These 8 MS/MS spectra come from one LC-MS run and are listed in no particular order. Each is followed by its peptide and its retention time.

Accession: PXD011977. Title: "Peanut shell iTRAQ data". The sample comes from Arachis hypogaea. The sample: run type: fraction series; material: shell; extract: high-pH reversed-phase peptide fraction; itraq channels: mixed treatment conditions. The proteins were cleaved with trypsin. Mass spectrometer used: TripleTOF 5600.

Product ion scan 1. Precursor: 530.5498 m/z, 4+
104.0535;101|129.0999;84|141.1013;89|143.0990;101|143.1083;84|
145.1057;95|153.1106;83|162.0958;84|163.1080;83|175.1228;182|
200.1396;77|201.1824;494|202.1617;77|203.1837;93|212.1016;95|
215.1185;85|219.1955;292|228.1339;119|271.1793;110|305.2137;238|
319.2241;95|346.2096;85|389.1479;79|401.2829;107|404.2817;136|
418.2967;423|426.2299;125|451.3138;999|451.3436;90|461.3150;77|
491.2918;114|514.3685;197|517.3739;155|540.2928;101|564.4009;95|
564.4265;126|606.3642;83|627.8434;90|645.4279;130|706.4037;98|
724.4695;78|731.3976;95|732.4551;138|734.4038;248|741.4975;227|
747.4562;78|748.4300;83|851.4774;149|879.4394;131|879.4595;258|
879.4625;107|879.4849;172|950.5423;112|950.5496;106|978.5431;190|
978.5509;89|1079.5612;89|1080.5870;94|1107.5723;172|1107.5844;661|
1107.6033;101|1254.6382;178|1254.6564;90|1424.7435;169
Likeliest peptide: [+304.2054]-RTEGMVEFIGMLK[+304.2054]
P(correct): 99%
Also possible: -
Fragment matches:
104.0535;101 imm. M|129.0999;84 ?|141.1013;89 ?|143.0990;101 ?|143.1083;84 ?|
145.1057;95 ?|153.1106;83 ?|162.0958;84 ?|163.1080;83 ?|175.1228;182 ?|
200.1396;77 ?|201.1824;494 ?|202.1617;77 ?|203.1837;93 ?|212.1016;95 ?|
215.1185;85 ?|219.1955;292 ?|228.1339;119 ?|271.1793;110 ?|305.2137;238 whole tag|
319.2241;95 ?|346.2096;85 b3 2+|389.1479;79 ?|401.2829;107 ?|404.2817;136 ?|
418.2967;423 ?|426.2299;125 ?|451.3138;999 y1|451.3436;90 ?|461.3150;77 b1|
491.2918;114 ?|514.3685;197 ?|517.3739;155 ?|540.2928;101 ?|564.4009;95 y2|
564.4265;126 ?|606.3642;83 ?|627.8434;90 ?|645.4279;130 ?|706.4037;98 ?|
724.4695;78 ?|731.3976;95 b4-NH3|732.4551;138 ?|734.4038;248 ?|741.4975;227 ?|
747.4562;78 ?|748.4300;83 b4|851.4774;149 ?|879.4394;131 ?|879.4595;258 ?|
879.4625;107 b5|879.4849;172 ?|950.5423;112 a6|950.5496;106 ?|978.5431;190 b6|
978.5509;89 ?|1079.5612;89 ?|1080.5870;94 ?|1107.5723;172 b7|1107.5844;661 ?|
1107.6033;101 ?|1254.6382;178 b8|1254.6564;90 ?|1424.7435;169 b10
Eluted at 37.1 min

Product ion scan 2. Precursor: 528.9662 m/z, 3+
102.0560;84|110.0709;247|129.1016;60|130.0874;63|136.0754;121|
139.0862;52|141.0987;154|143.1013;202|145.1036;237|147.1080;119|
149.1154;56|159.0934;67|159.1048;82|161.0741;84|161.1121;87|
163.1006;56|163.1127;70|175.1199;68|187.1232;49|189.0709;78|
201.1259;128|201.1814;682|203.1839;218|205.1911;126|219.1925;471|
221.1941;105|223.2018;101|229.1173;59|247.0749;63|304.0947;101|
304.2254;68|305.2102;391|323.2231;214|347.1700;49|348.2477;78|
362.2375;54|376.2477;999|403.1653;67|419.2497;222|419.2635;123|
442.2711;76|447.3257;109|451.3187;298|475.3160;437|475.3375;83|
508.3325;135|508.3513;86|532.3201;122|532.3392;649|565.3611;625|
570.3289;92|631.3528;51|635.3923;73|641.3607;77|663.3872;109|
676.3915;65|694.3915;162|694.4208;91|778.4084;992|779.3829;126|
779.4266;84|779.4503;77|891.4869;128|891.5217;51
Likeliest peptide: [+304.2054]-AVGMDLEGGK[+304.2054]
P(correct): 99%
Also possible: -
Fragment matches:
102.0560;84 imm. E|110.0709;247 ?|129.1016;60 ?|130.0874;63 ?|136.0754;121 ?|
139.0862;52 ?|141.0987;154 ?|143.1013;202 ?|145.1036;237 ?|147.1080;119 ?|
149.1154;56 ?|159.0934;67 ?|159.1048;82 ?|161.0741;84 ?|161.1121;87 ?|
163.1006;56 ?|163.1127;70 ?|175.1199;68 ?|187.1232;49 ?|189.0709;78 ?|
201.1259;128 ?|201.1814;682 ?|203.1839;218 ?|205.1911;126 ?|219.1925;471 ?|
221.1941;105 ?|223.2018;101 ?|229.1173;59 internal-DL|247.0749;63 internal-MD|304.0947;101 internal-GMD|
304.2254;68 ?|305.2102;391 whole tag|323.2231;214 ?|347.1700;49 ?|348.2477;78 ?|
362.2375;54 ?|376.2477;999 b1|403.1653;67 internal-VGMD|419.2497;222 ?|419.2635;123 ?|
442.2711;76 ?|447.3257;109 a2|451.3187;298 y1|475.3160;437 b2|475.3375;83 ?|
508.3325;135 y2|508.3513;86 ?|532.3201;122 ?|532.3392;649 b3|565.3611;625 y3|
570.3289;92 ?|631.3528;51 ?|635.3923;73 ?|641.3607;77 ?|663.3872;109 b4|
676.3915;65 y4-H2O|694.3915;162 y4|694.4208;91 ?|778.4084;992 b5|779.3829;126 ?|
779.4266;84 ?|779.4503;77 ?|891.4869;128 b6|891.5217;51 ?
Eluted at 13.4 min

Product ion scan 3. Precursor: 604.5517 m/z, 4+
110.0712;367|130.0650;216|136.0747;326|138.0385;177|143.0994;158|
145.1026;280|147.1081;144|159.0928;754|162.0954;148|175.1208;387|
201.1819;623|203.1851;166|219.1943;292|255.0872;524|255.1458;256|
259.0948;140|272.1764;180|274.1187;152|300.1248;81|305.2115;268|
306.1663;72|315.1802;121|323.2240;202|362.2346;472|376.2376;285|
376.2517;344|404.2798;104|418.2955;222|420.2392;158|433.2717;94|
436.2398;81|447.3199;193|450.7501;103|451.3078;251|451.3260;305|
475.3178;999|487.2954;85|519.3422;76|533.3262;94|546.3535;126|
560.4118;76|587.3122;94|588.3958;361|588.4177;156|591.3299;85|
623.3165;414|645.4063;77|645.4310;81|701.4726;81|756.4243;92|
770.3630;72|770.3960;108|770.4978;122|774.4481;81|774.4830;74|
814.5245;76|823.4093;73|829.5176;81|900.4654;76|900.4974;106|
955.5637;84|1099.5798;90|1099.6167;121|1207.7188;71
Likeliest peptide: [+304.2054]-GLIGTTHDWC[+57.0215]EAFSTYPR
P(correct): 99%
Also possible: -
Fragment matches:
110.0712;367 imm. H|130.0650;216 ?|136.0747;326 imm. Y|138.0385;177 ?|143.0994;158 ?|
145.1026;280 ?|147.1081;144 ?|159.0928;754 imm. W|162.0954;148 ?|175.1208;387 y1|
201.1819;623 ?|203.1851;166 ?|219.1943;292 ?|255.0872;524 ?|255.1458;256 y2-NH3|
259.0948;140 ?|272.1764;180 y2|274.1187;152 ?|300.1248;81 ?|305.2115;268 ?|
306.1663;72 ?|315.1802;121 ?|323.2240;202 ?|362.2346;472 b1|376.2376;285 ?|
376.2517;344 ?|404.2798;104 ?|418.2955;222 ?|420.2392;158 ?|433.2717;94 ?|
436.2398;81 ?|447.3199;193 a2|450.7501;103 ?|451.3078;251 ?|451.3260;305 ?|
475.3178;999 b2|487.2954;85 ?|519.3422;76 ?|533.3262;94 ?|546.3535;126 ?|
560.4118;76 a3|587.3122;94 ?|588.3958;361 b3|588.4177;156 ?|591.3299;85 ?|
623.3165;414 y5|645.4063;77 ?|645.4310;81 b4|701.4726;81 ?|756.4243;92 ?|
770.3630;72 ?|770.3960;108 y6|770.4978;122 ?|774.4481;81 ?|774.4830;74 ?|
814.5245;76 ?|823.4093;73 b12 2+|829.5176;81 b6-H2O|900.4654;76 ?|900.4974;106 ?|
955.5637;84 ?|1099.5798;90 ?|1099.6167;121 b8|1207.7188;71 ?
Eluted at 33.9 min

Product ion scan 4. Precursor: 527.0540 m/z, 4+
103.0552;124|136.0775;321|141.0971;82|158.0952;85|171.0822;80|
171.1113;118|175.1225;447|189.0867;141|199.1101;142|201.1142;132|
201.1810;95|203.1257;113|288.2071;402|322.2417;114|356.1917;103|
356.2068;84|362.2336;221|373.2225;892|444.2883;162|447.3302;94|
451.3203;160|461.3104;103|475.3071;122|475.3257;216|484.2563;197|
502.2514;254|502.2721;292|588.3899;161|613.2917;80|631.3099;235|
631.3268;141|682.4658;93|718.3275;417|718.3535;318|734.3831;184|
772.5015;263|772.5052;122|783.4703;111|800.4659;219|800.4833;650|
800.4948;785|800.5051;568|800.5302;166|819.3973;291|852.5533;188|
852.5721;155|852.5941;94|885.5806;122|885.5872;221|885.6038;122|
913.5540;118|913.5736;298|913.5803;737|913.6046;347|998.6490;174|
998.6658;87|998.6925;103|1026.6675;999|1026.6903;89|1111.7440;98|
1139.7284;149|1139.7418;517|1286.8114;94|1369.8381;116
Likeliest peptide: [+304.2054]-RPLEIILFTSEEPTR
P(correct): 99%
Also possible: -
Fragment matches:
103.0552;124 ?|136.0775;321 ?|141.0971;82 ?|158.0952;85 y1-NH3|171.0822;80 ?|
171.1113;118 ?|175.1225;447 ?|189.0867;141 ?|199.1101;142 ?|201.1142;132 ?|
201.1810;95 ?|203.1257;113 ?|288.2071;402 ?|322.2417;114 ?|356.1917;103 y3-NH3|
356.2068;84 ?|362.2336;221 ?|373.2225;892 y3|444.2883;162 ?|447.3302;94 ?|
451.3203;160 ?|461.3104;103 b1|475.3071;122 ?|475.3257;216 ?|484.2563;197 y4-H2O|
502.2514;254 ?|502.2721;292 ?|588.3899;161 ?|613.2917;80 y5-H2O|631.3099;235 y5|
631.3268;141 ?|682.4658;93 ?|718.3275;417 y6|718.3535;318 ?|734.3831;184 ?|
772.5015;263 a4|772.5052;122 ?|783.4703;111 b4-NH3|800.4659;219 ?|800.4833;650 ?|
800.4948;785 b4|800.5051;568 ?|800.5302;166 ?|819.3973;291 y7|852.5533;188 ?|
852.5721;155 ?|852.5941;94 ?|885.5806;122 ?|885.5872;221 a5|885.6038;122 ?|
913.5540;118 ?|913.5736;298 ?|913.5803;737 b5|913.6046;347 ?|998.6490;174 ?|
998.6658;87 a6|998.6925;103 ?|1026.6675;999 b6|1026.6903;89 ?|1111.7440;98 ?|
1139.7284;149 ?|1139.7418;517 b7|1286.8114;94 b8|1369.8381;116 b9-H2O
Eluted at 34.5 min

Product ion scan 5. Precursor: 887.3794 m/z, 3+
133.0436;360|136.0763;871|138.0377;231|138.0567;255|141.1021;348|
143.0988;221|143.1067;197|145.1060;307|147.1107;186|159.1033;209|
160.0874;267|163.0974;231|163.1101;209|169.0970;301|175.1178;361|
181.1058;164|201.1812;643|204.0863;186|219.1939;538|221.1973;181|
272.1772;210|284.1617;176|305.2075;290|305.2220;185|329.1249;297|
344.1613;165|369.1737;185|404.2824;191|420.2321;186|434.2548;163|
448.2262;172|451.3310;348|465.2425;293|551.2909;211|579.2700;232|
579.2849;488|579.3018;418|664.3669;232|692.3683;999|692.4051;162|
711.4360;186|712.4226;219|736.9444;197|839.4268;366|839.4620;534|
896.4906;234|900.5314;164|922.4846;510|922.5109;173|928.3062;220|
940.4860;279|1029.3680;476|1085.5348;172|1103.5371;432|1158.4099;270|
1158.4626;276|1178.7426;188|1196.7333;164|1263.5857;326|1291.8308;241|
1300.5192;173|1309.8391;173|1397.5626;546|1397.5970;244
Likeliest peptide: [+304.2054]-C[+57.0215]NLFTYC[+57.0215]PAAETC[+57.0215]C[+57.0215]C[+57.0215]SWR
P(correct): 99%
Also possible: -
Fragment matches:
133.0436;360 imm. C(cam)|136.0763;871 imm. Y|138.0377;231 ?|138.0567;255 ?|141.1021;348 ?|
143.0988;221 ?|143.1067;197 ?|145.1060;307 ?|147.1107;186 ?|159.1033;209 ?|
160.0874;267 ?|163.0974;231 ?|163.1101;209 ?|169.0970;301 ?|175.1178;361 y1|
181.1058;164 y2 2+|201.1812;643 ?|204.0863;186 ?|219.1939;538 ?|221.1973;181 ?|
272.1772;210 ?|284.1617;176 ?|305.2075;290 ?|305.2220;185 ?|329.1249;297 internal-C[+57.0215]PA|
344.1613;165 ?|369.1737;185 internal-PAAE|404.2824;191 ?|420.2321;186 ?|434.2548;163 ?|
448.2262;172 y3|451.3310;348 ?|465.2425;293 b1|551.2909;211 a2|579.2700;232 ?|
579.2849;488 b2|579.3018;418 ?|664.3669;232 a3|692.3683;999 b3|692.4051;162 ?|
711.4360;186 ?|712.4226;219 ?|736.9444;197 ?|839.4268;366 b4|839.4620;534 ?|
896.4906;234 ?|900.5314;164 ?|922.4846;510 b5-H2O|922.5109;173 ?|928.3062;220 y6|
940.4860;279 b5|1029.3680;476 y7|1085.5348;172 b6-H2O|1103.5371;432 b6|1158.4099;270 y8|
1158.4626;276 ?|1178.7426;188 ?|1196.7333;164 ?|1263.5857;326 b7|1291.8308;241 ?|
1300.5192;173 ?|1309.8391;173 ?|1397.5626;546 y11|1397.5970;244 ?
Eluted at 32.1 min

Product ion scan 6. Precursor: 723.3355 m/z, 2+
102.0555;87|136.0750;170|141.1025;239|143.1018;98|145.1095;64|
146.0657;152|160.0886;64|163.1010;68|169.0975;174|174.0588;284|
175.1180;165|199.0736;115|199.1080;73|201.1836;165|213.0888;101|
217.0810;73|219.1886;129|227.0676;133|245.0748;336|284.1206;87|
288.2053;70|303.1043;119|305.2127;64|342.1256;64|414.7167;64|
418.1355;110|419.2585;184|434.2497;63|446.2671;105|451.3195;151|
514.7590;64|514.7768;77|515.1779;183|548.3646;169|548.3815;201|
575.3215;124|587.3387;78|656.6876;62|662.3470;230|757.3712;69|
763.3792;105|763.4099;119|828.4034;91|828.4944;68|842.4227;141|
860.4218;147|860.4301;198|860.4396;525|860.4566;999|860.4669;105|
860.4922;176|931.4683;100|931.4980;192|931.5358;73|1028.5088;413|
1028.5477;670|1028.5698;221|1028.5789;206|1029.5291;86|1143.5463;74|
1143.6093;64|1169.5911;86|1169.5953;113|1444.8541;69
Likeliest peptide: [+42.0106]-MEDPAPTSEASIR
P(correct): 99%
Also possible: -
Fragment matches:
102.0555;87 imm. E|136.0750;170 ?|141.1025;239 ?|143.1018;98 ?|145.1095;64 ?|
146.0657;152 a1|160.0886;64 ?|163.1010;68 ?|169.0975;174 ?|174.0588;284 b1|
175.1180;165 y1|199.0736;115 ?|199.1080;73 ?|201.1836;165 ?|213.0888;101 ?|
217.0810;73 ?|219.1886;129 ?|227.0676;133 ?|245.0748;336 ?|284.1206;87 ?|
288.2053;70 y2|303.1043;119 b2|305.2127;64 ?|342.1256;64 ?|414.7167;64 ?|
418.1355;110 b3|419.2585;184 ?|434.2497;63 ?|446.2671;105 y4|451.3195;151 ?|
514.7590;64 ?|514.7768;77 y10 2+|515.1779;183 b4|548.3646;169 ?|548.3815;201 ?|
575.3215;124 y5|587.3387;78 ?|656.6876;62 ?|662.3470;230 y6|757.3712;69 ?|
763.3792;105 y7|763.4099;119 ?|828.4034;91 ?|828.4944;68 ?|842.4227;141 y8-H2O|
860.4218;147 ?|860.4301;198 ?|860.4396;525 y8|860.4566;999 ?|860.4669;105 ?|
860.4922;176 ?|931.4683;100 ?|931.4980;192 y9|931.5358;73 ?|1028.5088;413 ?|
1028.5477;670 y10|1028.5698;221 ?|1028.5789;206 ?|1029.5291;86 ?|1143.5463;74 y11|
1143.6093;64 ?|1169.5911;86 ?|1169.5953;113 ?|1444.8541;69 ?
Eluted at 15.0 min

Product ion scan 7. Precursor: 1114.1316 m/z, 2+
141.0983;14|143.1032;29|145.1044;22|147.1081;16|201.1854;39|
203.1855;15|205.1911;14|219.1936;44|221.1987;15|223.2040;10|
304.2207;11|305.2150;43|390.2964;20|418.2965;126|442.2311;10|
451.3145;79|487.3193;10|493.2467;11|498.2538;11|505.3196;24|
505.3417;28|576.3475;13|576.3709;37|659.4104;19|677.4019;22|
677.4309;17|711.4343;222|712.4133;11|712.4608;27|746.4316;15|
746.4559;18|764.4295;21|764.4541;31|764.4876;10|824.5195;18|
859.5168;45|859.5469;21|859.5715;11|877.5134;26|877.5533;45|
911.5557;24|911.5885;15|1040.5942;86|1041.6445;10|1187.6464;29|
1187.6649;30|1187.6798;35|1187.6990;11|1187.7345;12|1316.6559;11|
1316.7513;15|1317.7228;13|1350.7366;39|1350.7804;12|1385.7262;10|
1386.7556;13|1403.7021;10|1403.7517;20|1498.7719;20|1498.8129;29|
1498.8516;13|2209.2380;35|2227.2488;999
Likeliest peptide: [+304.2054]-ISATSIYFESLPYK[+304.2054]
P(correct): 99%
Also possible: -
Fragment matches:
141.0983;14 ?|143.1032;29 ?|145.1044;22 ?|147.1081;16 ?|201.1854;39 ?|
203.1855;15 ?|205.1911;14 ?|219.1936;44 ?|221.1987;15 ?|223.2040;10 ?|
304.2207;11 ?|305.2150;43 whole tag|390.2964;20 a1|418.2965;126 b1|442.2311;10 ?|
451.3145;79 y1|487.3193;10 b2-H2O|493.2467;11 ?|498.2538;11 ?|505.3196;24 b2|
505.3417;28 ?|576.3475;13 ?|576.3709;37 b3|659.4104;19 b4-H2O|677.4019;22 b4|
677.4309;17 ?|711.4343;222 y3|712.4133;11 ?|712.4608;27 ?|746.4316;15 b5-H2O|
746.4559;18 ?|764.4295;21 ?|764.4541;31 b5|764.4876;10 ?|824.5195;18 y4|
859.5168;45 b6-H2O|859.5469;21 ?|859.5715;11 ?|877.5134;26 b6|877.5533;45 ?|
911.5557;24 y5|911.5885;15 ?|1040.5942;86 b7|1041.6445;10 ?|1187.6464;29 ?|
1187.6649;30 b8|1187.6798;35 ?|1187.6990;11 ?|1187.7345;12 ?|1316.6559;11 ?|
1316.7513;15 ?|1317.7228;13 ?|1350.7366;39 y8|1350.7804;12 ?|1385.7262;10 b10-H2O|
1386.7556;13 ?|1403.7021;10 ?|1403.7517;20 b10|1498.7719;20 ?|1498.8129;29 b11-H2O|
1498.8516;13 ?|2209.2380;35 ?|2227.2488;999 p
Eluted at 42.0 min

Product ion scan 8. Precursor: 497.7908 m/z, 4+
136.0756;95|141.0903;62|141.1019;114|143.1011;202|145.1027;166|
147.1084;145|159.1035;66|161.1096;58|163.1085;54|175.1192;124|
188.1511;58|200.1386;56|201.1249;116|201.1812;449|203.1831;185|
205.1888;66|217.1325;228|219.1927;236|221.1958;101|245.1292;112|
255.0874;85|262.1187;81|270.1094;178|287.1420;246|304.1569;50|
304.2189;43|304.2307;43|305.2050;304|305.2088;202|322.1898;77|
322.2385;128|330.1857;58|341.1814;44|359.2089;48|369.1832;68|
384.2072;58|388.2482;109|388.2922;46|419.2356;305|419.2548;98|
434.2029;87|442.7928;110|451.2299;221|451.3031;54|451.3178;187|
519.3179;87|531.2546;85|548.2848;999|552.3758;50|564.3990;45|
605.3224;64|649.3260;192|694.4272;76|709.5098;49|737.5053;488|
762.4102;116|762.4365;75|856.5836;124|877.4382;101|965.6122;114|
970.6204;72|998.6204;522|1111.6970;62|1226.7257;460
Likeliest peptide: [+304.2054]-K[+304.2054]FNIDLTPFRE
P(correct): 99%
Also possible: -
Fragment matches:
136.0756;95 ?|141.0903;62 ?|141.1019;114 ?|143.1011;202 ?|145.1027;166 ?|
147.1084;145 ?|159.1035;66 ?|161.1096;58 ?|163.1085;54 ?|175.1192;124 ?|
188.1511;58 ?|200.1386;56 ?|201.1249;116 ?|201.1812;449 ?|203.1831;185 ?|
205.1888;66 ?|217.1325;228 ?|219.1927;236 ?|221.1958;101 ?|245.1292;112 ?|
255.0874;85 ?|262.1187;81 ?|270.1094;178 ?|287.1420;246 ?|304.1569;50 y2|
304.2189;43 ?|304.2307;43 ?|305.2050;304 ?|305.2088;202 whole tag|322.1898;77 ?|
322.2385;128 ?|330.1857;58 ?|341.1814;44 ?|359.2089;48 ?|369.1832;68 ?|
384.2072;58 ?|388.2482;109 ?|388.2922;46 ?|419.2356;305 ?|419.2548;98 ?|
434.2029;87 y3-NH3|442.7928;110 b2 2+|451.2299;221 y3|451.3031;54 ?|451.3178;187 ?|
519.3179;87 ?|531.2546;85 y4-NH3|548.2848;999 y4|552.3758;50 ?|564.3990;45 ?|
605.3224;64 ?|649.3260;192 y5|694.4272;76 ?|709.5098;49 a1|737.5053;488 b1|
762.4102;116 y6|762.4365;75 ?|856.5836;124 a2|877.4382;101 y7|965.6122;114 ?|
970.6204;72 a3|998.6204;522 b3|1111.6970;62 b4|1226.7257;460 b5
Eluted at 29.6 min